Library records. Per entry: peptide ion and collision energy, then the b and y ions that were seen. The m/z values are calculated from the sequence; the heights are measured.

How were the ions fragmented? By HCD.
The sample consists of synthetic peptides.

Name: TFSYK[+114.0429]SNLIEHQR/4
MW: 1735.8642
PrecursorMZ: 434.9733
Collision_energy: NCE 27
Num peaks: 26
175.119 80 y(1)
220.622 100 y(3) 2+
249.123 330 b(2)
285.143 60 y(4) 2+
303.178 140 y(2)
336.155 70 b(3)
341.685 160 y(5) 2+
371.182 10 b(5) 2+
398.227 210 y(6) 2+
413.558 60 y(9) 3+
440.236 380 y(3)
455.249 140 y(7) 2+
467.913 180 y(10) 3+
496.923 340 y(11) 3+
498.765 699 y(8) 2+
521.591 40 b(12) 3+
545.946 80 y(12) 3+
569.279 999 y(4)
619.834 480 y(9) 2+
682.363 420 y(5)
701.365 90 y(10) 2+
741.357 10 b(5)
744.881 60 y(11) 2+
795.447 100 y(6)
909.490 30 y(7)
996.522 80 y(8)

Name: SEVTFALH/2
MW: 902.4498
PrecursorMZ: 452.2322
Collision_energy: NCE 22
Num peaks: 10
156.077 110 y(1)
217.082 999 b(2)
269.161 70 y(2)
316.150 170 b(3)
340.198 80 y(3)
344.195 190 y(6) 2+
417.198 90 b(4)
487.266 230 y(4)
588.314 799 y(5)
687.382 959 y(6)

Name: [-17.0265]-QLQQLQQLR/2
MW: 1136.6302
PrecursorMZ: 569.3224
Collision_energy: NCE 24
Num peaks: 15
175.119 270 y(1)
225.123 250 b(2)
288.203 250 y(2)
353.182 629 b(3)
393.235 70 y(6) 2+
416.262 619 y(3)
457.264 180 y(7) 2+
481.241 779 b(4)
544.320 999 y(4)
594.325 420 b(5)
657.404 539 y(5)
722.383 40 b(6)
785.463 390 y(6)
850.442 50 b(7)
963.526 60 b(8)

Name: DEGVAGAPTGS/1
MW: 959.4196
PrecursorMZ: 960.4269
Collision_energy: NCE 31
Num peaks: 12
245.077 50 b(2)
264.119 70 y(3)
302.098 140 b(3)
361.172 999 y(4)
401.167 60 b(4)
432.209 100 y(5)
472.204 40 b(5)
489.230 30 y(6)
529.225 80 b(6)
560.267 60 y(7)
600.262 90 b(7)
855.384 20 b(10)

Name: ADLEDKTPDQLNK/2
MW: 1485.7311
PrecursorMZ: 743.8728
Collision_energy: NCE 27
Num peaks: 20
147.113 83 y(1)
261.156 333 y(2)
300.155 166 b(3)
374.240 83 y(3)
429.198 166 b(4)
502.298 250 y(4)
544.225 166 b(5)
594.299 166 y(10) 2+
650.841 999 y(11) 2+
672.320 166 b(6)
708.354 83 y(12) 2+
714.378 666 y(6)
773.368 416 b(7)
815.426 500 y(7)
943.521 250 y(8)
985.447 250 b(9)
1058.548 333 y(9)
1113.506 83 b(10)
1187.590 166 y(10)
1226.590 166 b(11)

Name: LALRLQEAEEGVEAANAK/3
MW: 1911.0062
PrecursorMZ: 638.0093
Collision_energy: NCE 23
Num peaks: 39
147.113 27 y(1)
185.128 107 b(2)
218.150 40 y(2)
302.158 27 y(6) 2+
332.193 93 y(3)
348.232 27 b(6) 2+
351.693 93 y(7) 2+
380.203 53 y(8) 2+
403.230 186 y(4)
412.753 133 b(7) 2+
444.725 80 y(9) 2+
448.272 226 b(8) 2+
454.314 27 b(4)
474.267 373 y(5)
509.246 40 y(10) 2+
512.793 466 b(9) 2+
544.765 27 y(11) 2+
567.398 40 b(5)
577.314 426 b(10) 2+
603.310 999 y(6)
605.825 586 b(11) 2+
655.359 186 b(12) 2+
695.456 173 b(6)
702.378 253 y(7)
719.880 133 b(13) 2+
755.399 40 b(14) 2+
759.400 853 y(8)
824.499 173 b(7)
864.450 200 y(16) 2+
883.458 53 b(17) 2+
888.442 400 y(9)
895.536 253 b(8)
899.968 53 y(17) 2+
1017.485 160 y(10)
1024.579 280 b(9)
1088.522 40 y(11)
1153.621 80 b(10)
1210.643 200 b(11)
1309.711 13 b(12)

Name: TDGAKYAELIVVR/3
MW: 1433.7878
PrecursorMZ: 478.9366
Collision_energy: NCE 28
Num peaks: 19
175.119 180 y(1)
217.082 210 b(2)
243.674 30 y(4) 2+
274.187 200 y(2)
373.256 999 y(3)
418.693 40 b(8) 2+
486.340 699 y(4)
545.835 100 y(9) 2+
599.424 280 y(5)
609.864 290 y(11) 2+
636.299 30 b(6)
667.377 310 y(12) 2+
707.336 80 b(7)
728.466 150 y(6)
799.504 260 y(7)
836.378 400 b(8)
949.463 220 b(9)
962.567 300 y(8)
1062.547 30 b(10)

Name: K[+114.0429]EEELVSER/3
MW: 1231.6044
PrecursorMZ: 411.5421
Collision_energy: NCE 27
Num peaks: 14
175.119 110 y(1)
196.100 20 y(3) 2+
245.635 50 y(4) 2+
302.177 10 y(5) 2+
304.162 50 y(2)
315.640 10 b(4) 2+
372.188 80 b(2)
391.194 999 y(3)
490.262 559 y(4)
501.230 100 b(3)
603.346 130 y(5)
630.273 360 b(4)
732.389 40 y(6)
743.357 390 b(5)

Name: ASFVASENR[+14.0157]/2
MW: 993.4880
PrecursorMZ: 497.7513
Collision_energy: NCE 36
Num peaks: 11
159.076 50 b(2)
189.135 90 y(1)
303.178 90 y(2)
306.145 80 b(3)
405.213 20 b(4)
432.220 50 y(3)
519.252 350 y(4)
590.289 999 y(5)
689.358 370 y(6)
836.426 70 y(7)
923.458 10 y(8)

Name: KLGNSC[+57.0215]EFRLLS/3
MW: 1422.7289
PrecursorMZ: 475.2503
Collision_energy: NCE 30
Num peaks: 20
106.050 569 y(1)
219.134 120 y(2)
242.186 80 b(2)
250.645 50 b(5) 2+
299.208 20 b(3)
318.197 20 y(5) 2+
395.182 10 b(7) 2+
413.251 100 b(4)
462.734 20 y(7) 2+
468.716 10 b(8) 2+
488.319 150 y(4)
500.283 200 b(5)
546.766 859 b(9) 2+
603.308 999 b(10) 2+
635.388 549 y(5)
659.850 519 b(11) 2+
764.430 420 y(6)
789.356 70 b(7)
924.461 20 y(7)
936.424 10 b(8)

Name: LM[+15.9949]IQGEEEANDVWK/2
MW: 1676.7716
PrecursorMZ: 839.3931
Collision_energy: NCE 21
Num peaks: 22
147.113 133 y(1)
261.127 999 b(2)
333.192 333 y(2)
374.211 466 b(3)
432.261 67 y(3)
502.269 400 b(4)
547.287 67 y(4)
559.291 67 b(5)
661.330 133 y(5)
688.333 133 b(6)
709.333 333 y(12) 2+
732.367 200 y(6)
782.851 133 y(13) 2+
817.376 133 b(7)
861.410 200 y(7)
946.419 67 b(8)
990.453 266 y(8)
1119.495 133 y(9)
1176.517 666 y(10)
1304.575 333 y(11)
1345.594 133 b(12)
1417.659 533 y(12)

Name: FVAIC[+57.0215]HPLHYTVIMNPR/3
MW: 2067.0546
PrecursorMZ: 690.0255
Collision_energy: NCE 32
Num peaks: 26
175.119 292 y(1)
247.144 595 b(2)
272.172 123 y(2)
318.181 326 b(3)
386.215 67 y(3)
517.255 157 y(4)
538.279 90 b(9) 2+
565.792 123 y(9) 2+
622.334 34 y(10) 2+
630.339 247 y(5)
670.334 34 b(11) 2+
670.861 236 y(11) 2+
728.355 34 b(6)
729.408 213 y(6)
739.390 180 y(12) 2+
819.406 270 y(13) 2+
830.455 460 y(7)
875.948 191 y(14) 2+
911.466 999 y(15) 2+
938.492 34 b(8)
961.000 67 y(16) 2+
993.519 370 y(8)
1130.578 180 y(9)
1243.662 79 y(10)
1340.714 584 y(11)
1477.773 34 y(12)